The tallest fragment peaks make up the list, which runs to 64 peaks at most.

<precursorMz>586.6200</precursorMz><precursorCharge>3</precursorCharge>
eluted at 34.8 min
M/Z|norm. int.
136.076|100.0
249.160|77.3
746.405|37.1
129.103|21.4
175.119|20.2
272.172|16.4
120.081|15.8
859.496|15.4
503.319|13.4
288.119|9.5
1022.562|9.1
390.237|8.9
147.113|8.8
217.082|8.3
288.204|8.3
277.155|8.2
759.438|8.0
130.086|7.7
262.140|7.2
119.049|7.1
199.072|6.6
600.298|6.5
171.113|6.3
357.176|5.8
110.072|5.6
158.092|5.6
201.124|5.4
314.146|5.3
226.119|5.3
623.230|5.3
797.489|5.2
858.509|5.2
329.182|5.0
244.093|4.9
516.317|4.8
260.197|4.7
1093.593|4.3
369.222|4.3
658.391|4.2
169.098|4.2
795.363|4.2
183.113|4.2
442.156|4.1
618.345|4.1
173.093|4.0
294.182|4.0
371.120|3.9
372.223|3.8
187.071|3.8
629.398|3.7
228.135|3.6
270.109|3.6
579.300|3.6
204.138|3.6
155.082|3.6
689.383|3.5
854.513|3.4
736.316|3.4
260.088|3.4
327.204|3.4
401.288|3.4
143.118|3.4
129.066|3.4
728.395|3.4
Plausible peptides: {"YIGDSEAYIGADIKDK": "fairly confident, 90%"}
Modifications: none; Monoisotopic mass: 1756.8519 Da; Error: -7.8 ppm; Intensity explained: 66%; Protein match: Cell division cycle protein 16 homolog (CDC16, Q13042); Protein positions: 526-541; Residues the ladder does not order: Y1-I2, G3-E6
Identified fragments: 147.113 = y(1), 262.140 = y(2), 390.237 = y(3), 503.319 = y(4), 618.345 = y(5), 689.383 = y(6), 746.405 = y(7), 859.496 = y(8), 1022.562 = y(9), 1093.593 = y(10), 277.155 = b(2), 736.316 = b(7), 129.103 = y(1)-H2O, 130.086 = y(1)-NH3, 372.223 = y(3)-H2O, 728.395 = y(7)-H2O, 249.160 = a(2), 129.066 = int GA, 143.118 = int IG-CO, 171.113 = int IG, 187.071 = int AD, 199.072 = int SE-H2O, 217.082 = int SE, 244.093 = int GAD, 260.088 = int GDS, 270.109 = int SEA-H2O, 288.119 = int SEA, 357.176 = int IGAD, 136.076 = Y immonium

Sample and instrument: The sample originates from Homo sapiens. Peptide fragmentation: HCD.